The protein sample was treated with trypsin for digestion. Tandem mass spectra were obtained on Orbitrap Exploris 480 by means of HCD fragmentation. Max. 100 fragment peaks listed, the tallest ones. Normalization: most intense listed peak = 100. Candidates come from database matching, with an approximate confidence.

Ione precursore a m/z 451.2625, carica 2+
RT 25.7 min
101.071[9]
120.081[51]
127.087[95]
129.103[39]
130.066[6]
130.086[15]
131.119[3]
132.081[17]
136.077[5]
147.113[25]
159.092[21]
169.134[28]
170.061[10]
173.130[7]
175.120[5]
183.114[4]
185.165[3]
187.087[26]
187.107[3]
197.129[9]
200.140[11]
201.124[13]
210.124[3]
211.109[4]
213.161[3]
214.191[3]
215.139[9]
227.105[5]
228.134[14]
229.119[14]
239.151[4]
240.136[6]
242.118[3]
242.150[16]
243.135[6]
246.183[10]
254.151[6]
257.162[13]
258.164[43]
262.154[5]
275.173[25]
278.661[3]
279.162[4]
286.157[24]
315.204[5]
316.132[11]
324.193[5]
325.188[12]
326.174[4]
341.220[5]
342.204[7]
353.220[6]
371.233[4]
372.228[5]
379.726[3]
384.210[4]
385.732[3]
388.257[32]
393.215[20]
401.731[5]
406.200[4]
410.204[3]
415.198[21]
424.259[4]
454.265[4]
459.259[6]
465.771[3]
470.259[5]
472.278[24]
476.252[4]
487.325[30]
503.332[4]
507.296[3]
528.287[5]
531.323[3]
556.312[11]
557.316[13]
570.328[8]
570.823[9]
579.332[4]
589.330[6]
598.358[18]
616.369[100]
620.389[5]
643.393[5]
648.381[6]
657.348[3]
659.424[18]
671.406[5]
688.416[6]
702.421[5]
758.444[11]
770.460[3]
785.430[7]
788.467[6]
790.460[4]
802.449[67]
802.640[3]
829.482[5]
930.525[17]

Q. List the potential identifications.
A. VWEVLQK (0.99)

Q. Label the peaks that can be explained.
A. 101.071 imm. Q, 129.103 y1-H2O, 130.086 y1-NH3, 147.113 y1, 159.092 imm. W, 257.162 y2-H2O, 258.164 a2, 275.173 y2, 286.157 b2, 324.193 int(EVL-H2O), 341.220 int(VLQ), 342.204 int(EVL), 371.233 y3-NH3, 388.257 y3, 393.215 y6-NH3^2, 401.731 y6^2, 415.198 b3, 487.325 y4, 528.287 int(WEVL), 598.358 y5-H2O, 616.369 y5, 802.449 y6
Likely interfering peptide: KIYELFPSGPAK/3 at m/z 450.59, with 315.204 y3, 372.228 y4, 459.259 y5, 556.312 y6